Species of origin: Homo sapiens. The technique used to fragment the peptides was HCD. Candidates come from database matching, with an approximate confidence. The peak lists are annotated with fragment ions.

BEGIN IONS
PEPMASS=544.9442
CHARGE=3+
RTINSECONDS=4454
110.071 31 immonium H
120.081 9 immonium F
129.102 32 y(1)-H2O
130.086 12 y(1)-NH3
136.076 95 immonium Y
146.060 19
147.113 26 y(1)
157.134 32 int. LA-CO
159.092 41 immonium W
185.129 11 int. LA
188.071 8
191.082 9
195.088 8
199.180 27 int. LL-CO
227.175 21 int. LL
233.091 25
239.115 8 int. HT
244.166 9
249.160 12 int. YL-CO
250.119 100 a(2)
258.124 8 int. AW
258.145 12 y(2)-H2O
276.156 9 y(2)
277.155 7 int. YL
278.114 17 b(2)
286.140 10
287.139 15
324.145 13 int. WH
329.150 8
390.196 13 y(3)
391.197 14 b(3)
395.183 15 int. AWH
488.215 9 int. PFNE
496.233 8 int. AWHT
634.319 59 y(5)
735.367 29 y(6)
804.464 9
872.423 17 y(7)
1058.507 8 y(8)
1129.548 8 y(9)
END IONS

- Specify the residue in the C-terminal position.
  Lysine, i.e. K.

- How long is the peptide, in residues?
  13 residues in total.

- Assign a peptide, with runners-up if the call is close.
  NYLLAWHTPFNEK
How sure: secure

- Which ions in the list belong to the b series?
  b2 and b3.

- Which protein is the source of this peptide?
  Inactive ADP-ribosyltransferase ARH2 (ADPRHL1, Q8NDY3), residues 114 to 126.